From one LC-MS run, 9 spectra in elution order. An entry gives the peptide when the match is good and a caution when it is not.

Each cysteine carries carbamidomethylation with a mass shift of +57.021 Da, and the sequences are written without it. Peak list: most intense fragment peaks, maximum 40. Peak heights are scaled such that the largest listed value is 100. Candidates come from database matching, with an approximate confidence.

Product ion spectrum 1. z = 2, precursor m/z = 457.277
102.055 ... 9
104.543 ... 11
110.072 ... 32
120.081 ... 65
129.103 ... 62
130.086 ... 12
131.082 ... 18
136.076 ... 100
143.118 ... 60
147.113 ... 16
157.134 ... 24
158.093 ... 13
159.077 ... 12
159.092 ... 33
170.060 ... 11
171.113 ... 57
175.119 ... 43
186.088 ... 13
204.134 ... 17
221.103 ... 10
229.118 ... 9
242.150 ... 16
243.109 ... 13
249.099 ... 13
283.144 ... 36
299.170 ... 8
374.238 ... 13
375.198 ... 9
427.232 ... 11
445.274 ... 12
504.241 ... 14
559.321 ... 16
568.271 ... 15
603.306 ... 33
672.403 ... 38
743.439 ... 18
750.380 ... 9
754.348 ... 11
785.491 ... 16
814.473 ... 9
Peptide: VAAINAGIGK [firm]
Protein match: Acetyl-CoA C-acyltransferase (L490_3211, A0ABR4R9I9); Precursor neutral mass: 912.539 Da
Peak labels:
m/z 147.113: y1
m/z 204.134: y2
m/z 374.238: y4
m/z 445.274: y5
m/z 559.321: y6
m/z 672.403: y7
m/z 743.439: y8
m/z 814.473: y9
m/z 171.113: b2
m/z 242.150: b3
m/z 129.103: y1-18
m/z 130.086: y1-17
m/z 143.118: a2
m/z 243.109: internal-NAG
m/z 299.170: internal-AIN
Apparently also in the isolation window: YFVEAER, 2+, precursor 457.23. Ions: y1 175.119, y3 375.198, y4 504.241, y5 603.306, y6 750.380

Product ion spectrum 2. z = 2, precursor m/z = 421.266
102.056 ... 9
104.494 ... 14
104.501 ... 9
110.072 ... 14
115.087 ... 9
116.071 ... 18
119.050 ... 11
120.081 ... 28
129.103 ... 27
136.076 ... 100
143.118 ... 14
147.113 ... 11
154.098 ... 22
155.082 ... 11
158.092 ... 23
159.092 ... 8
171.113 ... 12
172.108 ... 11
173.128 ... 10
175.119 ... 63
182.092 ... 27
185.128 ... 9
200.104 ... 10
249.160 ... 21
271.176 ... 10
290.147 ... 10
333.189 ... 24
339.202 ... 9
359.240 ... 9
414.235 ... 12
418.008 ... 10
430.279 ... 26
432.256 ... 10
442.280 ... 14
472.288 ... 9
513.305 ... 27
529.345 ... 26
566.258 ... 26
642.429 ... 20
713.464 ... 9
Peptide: QALVAALR [firm]
Protein match: Universal stress family protein (L490_4361, A0ABR4RLR1); Precursor neutral mass: 840.517 Da
Peak labels:
m/z 175.119: y1
m/z 359.240: y3
m/z 430.279: y4
m/z 529.345: y5
m/z 642.429: y6
m/z 713.464: y7
m/z 200.104: b2
m/z 158.092: y1-17
m/z 271.176: y2-17
m/z 182.092: b2-18
m/z 172.108: a2

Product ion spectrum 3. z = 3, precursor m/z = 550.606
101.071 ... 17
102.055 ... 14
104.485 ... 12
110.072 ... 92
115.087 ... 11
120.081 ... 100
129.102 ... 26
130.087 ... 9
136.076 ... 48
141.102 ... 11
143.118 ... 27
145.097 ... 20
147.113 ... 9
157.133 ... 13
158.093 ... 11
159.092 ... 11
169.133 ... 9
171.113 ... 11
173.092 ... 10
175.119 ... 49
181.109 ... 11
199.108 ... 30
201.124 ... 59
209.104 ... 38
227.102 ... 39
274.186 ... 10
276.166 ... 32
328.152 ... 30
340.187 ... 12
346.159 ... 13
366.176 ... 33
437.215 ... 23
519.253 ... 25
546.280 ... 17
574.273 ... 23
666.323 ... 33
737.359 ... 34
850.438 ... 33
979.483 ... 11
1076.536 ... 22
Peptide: DIHAHPELAFNETR [firm]
Protein match: Amidohydrolase (L490_4832, A0ABR4RHI9); Precursor neutral mass: 1648.796 Da
Peak labels:
m/z 175.119: y1
m/z 276.166: y2
m/z 519.253: y4
m/z 666.323: y5
m/z 737.359: y6
m/z 850.438: y7
m/z 979.483: y8
m/z 1076.536: y9
m/z 366.176: b3
m/z 437.215: b4
m/z 574.273: b5
m/z 158.093: y1-17
m/z 201.124: a2
m/z 546.280: a5
m/z 181.109: internal-HA-28
m/z 199.108: internal-PE-28
m/z 209.104: internal-HA
m/z 227.102: internal-PE
m/z 340.187: internal-PEL
m/z 346.159: internal-HAH
m/z 102.055: imm. E
m/z 110.072: imm. H
m/z 120.081: imm. F

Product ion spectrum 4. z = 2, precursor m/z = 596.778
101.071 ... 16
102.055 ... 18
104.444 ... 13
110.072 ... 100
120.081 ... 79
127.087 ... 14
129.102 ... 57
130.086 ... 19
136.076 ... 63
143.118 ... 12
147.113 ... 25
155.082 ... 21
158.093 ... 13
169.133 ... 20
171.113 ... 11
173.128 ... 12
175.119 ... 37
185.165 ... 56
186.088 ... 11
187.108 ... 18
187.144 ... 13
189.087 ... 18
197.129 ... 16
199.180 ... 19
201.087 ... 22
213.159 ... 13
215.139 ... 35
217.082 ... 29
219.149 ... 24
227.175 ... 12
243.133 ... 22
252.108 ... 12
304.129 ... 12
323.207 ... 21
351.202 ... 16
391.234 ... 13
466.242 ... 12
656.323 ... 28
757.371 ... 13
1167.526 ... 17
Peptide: GGASYTPGPVSEA [good]
Protein match: Reactive intermediate/imine deaminase (L490_2625, A0ABR4REW1); Precursor neutral mass: 1191.541 Da
Peak labels:
m/z 656.323: y7
m/z 757.371: y8
m/z 186.088: b3
m/z 201.087: y2-18
m/z 158.093: a3
m/z 102.055: imm. E
m/z 136.076: imm. Y

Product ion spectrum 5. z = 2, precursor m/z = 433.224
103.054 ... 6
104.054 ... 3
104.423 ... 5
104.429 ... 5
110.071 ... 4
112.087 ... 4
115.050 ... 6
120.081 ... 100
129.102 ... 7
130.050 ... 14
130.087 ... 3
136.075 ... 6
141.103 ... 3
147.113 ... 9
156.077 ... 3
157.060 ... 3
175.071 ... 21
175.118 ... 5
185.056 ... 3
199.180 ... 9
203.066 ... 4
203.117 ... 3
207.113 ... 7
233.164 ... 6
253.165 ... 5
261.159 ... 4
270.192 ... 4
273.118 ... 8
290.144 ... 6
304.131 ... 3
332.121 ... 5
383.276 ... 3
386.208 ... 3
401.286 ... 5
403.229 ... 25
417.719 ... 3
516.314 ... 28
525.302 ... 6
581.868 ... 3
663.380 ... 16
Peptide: DSFLIRD [firm]
Protein match: H-NS histone family protein (L490_1724, A0ABR4RFV6); Precursor neutral mass: 864.433 Da
Peak labels:
m/z 290.144: y2
m/z 403.229: y3
m/z 516.314: y4
m/z 663.380: y5
m/z 203.066: b2
m/z 273.118: y2-17
m/z 185.056: b2-18
m/z 332.121: b3-18
m/z 175.071: a2
m/z 233.164: internal-FL-28
m/z 261.159: internal-FL
m/z 270.192: internal-IR
m/z 383.276: internal-LIR
m/z 112.087: imm. R-17
m/z 120.081: imm. F

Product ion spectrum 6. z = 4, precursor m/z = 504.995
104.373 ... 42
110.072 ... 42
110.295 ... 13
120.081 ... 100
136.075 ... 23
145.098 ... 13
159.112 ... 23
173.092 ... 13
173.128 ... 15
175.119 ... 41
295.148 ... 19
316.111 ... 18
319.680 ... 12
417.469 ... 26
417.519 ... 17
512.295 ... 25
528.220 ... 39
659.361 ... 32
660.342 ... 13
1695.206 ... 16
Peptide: FHDGAPFTAEDAVFSIHR [tentative]
Precursor neutral mass: 2015.951 Da
Peak labels:
m/z 175.119: y1
m/z 512.295: y4
m/z 659.361: y5
m/z 528.220: b5
m/z 295.148: y2-17
m/z 145.098: internal-TA-28
m/z 173.092: internal-TA
m/z 316.111: internal-AED
m/z 110.072: imm. H
m/z 120.081: imm. F

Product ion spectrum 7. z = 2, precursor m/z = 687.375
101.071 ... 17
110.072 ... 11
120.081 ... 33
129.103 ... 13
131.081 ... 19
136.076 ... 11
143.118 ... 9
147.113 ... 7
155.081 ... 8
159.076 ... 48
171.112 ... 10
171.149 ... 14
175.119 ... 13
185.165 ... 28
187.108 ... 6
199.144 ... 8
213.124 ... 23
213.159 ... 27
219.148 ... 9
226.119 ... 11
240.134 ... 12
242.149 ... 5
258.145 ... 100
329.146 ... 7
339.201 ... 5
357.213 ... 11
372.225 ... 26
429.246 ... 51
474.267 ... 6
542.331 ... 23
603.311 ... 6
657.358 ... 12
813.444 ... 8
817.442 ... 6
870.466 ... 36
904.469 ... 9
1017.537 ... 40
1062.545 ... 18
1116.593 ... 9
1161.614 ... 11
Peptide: SAVVFGGVDIGPQK [firm]
Protein match: DEAD/DEAH box helicase (L490_3800, A0ABR4RAI9); Precursor neutral mass: 1372.735 Da
Peak labels:
m/z 147.113: y1
m/z 372.225: y3
m/z 429.246: y4
m/z 542.331: y5
m/z 657.358: y6
m/z 813.444: y8
m/z 870.466: y9
m/z 1017.537: y10
m/z 159.076: b2
m/z 258.145: b3
m/z 357.213: b4
m/z 129.103: y1-18
m/z 240.134: b3-18
m/z 339.201: b4-18
m/z 131.081: a2
m/z 143.118: internal-AV-28
m/z 155.081: internal-GP
m/z 171.112: internal-AV
m/z 171.149: internal-VV-28
m/z 199.144: internal-VV
m/z 226.119: internal-PQ
m/z 329.146: internal-GGVD
m/z 101.071: imm. Q
m/z 120.081: imm. F

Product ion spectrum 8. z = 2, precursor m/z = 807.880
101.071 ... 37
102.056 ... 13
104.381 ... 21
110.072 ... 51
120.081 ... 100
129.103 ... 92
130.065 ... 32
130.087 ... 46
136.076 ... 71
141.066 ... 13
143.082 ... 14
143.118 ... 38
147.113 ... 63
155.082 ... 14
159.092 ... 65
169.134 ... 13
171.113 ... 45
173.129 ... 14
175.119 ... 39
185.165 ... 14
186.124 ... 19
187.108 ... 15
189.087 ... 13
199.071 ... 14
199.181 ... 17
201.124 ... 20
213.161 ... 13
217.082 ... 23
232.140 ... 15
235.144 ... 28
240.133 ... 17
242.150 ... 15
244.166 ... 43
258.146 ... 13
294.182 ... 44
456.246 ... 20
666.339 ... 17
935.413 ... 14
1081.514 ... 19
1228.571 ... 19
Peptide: VASEFGKDDWWFK [firm]
Protein match: Orn/Lys/Arg decarboxylase, major domain protein (L490_0597, A0ABR4RLS0); Precursor neutral mass: 1613.745 Da
Peak labels:
m/z 147.113: y1
m/z 294.182: y2
m/z 666.339: y4
m/z 1081.514: y8
m/z 1228.571: y9
m/z 171.113: b2
m/z 258.146: b3
m/z 129.103: y1-18
m/z 130.087: y1-17
m/z 240.133: b3-18
m/z 143.118: a2
m/z 186.124: internal-GK
m/z 189.087: internal-SE-28
m/z 199.071: internal-SE-18
m/z 217.082: internal-SE
m/z 102.056: imm. E
m/z 120.081: imm. F
m/z 159.092: imm. W

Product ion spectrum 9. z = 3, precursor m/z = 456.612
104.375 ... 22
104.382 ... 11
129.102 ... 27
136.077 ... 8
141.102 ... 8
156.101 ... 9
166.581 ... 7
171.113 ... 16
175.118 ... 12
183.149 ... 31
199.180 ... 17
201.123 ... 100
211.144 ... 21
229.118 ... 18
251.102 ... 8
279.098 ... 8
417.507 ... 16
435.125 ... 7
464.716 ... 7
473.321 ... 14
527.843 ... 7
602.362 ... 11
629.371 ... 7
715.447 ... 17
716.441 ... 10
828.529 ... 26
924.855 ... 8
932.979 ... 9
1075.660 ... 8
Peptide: DITPILIEGLKR [firm]
Protein match: Glutamine--fructose-6-phosphate aminotransferase [isomerizing] (glmS, Q7WE36); Precursor neutral mass: 1366.814 Da
Peak labels:
m/z 175.118: y1
m/z 473.321: y4
m/z 602.362: y5
m/z 715.447: y6
m/z 828.529: y7
m/z 229.118: b2
m/z 201.123: a2
m/z 171.113: internal-GL
m/z 183.149: internal-PI-28
m/z 211.144: internal-PI

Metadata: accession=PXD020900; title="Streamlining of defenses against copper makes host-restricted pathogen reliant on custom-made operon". The sample material stems from Bordetella bronchiseptica. Sample conditions: material: cells; medium: Stainer-Scholte medium. Peptides were generated by digestion with trypsin. Acquired on Q Exactive.